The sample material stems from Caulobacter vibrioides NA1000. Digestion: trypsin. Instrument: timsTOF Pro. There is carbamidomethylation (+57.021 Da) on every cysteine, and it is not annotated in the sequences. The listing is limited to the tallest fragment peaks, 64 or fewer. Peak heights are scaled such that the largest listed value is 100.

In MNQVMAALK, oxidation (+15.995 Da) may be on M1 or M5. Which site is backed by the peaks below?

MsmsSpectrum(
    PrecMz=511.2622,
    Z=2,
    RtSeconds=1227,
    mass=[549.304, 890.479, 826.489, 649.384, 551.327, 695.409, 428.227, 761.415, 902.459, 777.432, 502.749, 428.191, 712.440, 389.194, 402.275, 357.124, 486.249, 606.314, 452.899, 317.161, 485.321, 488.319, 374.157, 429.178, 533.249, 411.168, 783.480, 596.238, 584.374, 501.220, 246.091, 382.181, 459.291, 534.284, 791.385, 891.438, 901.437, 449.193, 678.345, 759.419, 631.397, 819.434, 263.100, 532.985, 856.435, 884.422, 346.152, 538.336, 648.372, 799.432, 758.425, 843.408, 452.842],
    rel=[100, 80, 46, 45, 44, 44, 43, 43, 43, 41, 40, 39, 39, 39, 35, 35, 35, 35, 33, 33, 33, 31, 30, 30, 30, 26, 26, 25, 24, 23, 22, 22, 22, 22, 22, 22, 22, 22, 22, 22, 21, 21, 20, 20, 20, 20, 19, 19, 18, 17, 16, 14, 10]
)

Modified at M5: MNQVM[Oxidation]AALK. It is M5, and not M1, that fits b2 at 246.091, y5 at 549.304 and y8 at 890.479.

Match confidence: 99%
Explained peaks: {"y4": 402.275, "y5": 549.304, "y6": 648.372, "y8": 890.479, "b2": 246.091, "y6-64": 584.374, "y7-64": 712.440, "y7-17": 759.419, "b3-17": 357.124, "a3": 346.152, "parent-17(2+)": 502.749}